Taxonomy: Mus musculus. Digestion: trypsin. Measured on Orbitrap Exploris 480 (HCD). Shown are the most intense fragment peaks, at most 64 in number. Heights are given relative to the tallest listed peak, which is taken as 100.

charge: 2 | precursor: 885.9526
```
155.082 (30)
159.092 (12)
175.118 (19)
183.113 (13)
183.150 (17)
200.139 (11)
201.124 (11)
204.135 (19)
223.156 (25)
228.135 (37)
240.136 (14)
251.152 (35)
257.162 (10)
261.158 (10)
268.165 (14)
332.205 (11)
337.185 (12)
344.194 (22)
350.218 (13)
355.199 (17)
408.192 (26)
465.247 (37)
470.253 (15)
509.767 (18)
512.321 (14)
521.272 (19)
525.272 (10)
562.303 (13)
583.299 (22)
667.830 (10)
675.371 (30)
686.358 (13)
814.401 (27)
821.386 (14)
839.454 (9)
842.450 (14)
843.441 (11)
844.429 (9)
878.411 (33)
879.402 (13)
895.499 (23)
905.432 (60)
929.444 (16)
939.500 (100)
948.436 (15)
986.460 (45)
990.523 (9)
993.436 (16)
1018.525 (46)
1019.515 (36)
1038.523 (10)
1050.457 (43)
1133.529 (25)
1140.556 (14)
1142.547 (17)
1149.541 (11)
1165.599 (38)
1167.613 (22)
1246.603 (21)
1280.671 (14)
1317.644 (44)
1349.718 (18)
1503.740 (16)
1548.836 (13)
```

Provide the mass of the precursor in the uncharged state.
1769.891 Da, which is the difference m/z − 1.00728 multiplied by 2.

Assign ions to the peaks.
b2 (155.08), y1 (175.12), b3 (268.17), b4-18 (337.19), b4 (355.20), y7 (948.44), y9 (1133.53), y10 (1246.60), y11 (1317.64), y13 (1503.74)

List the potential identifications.
GPISVAINAFGMQFYR (confident, 99%)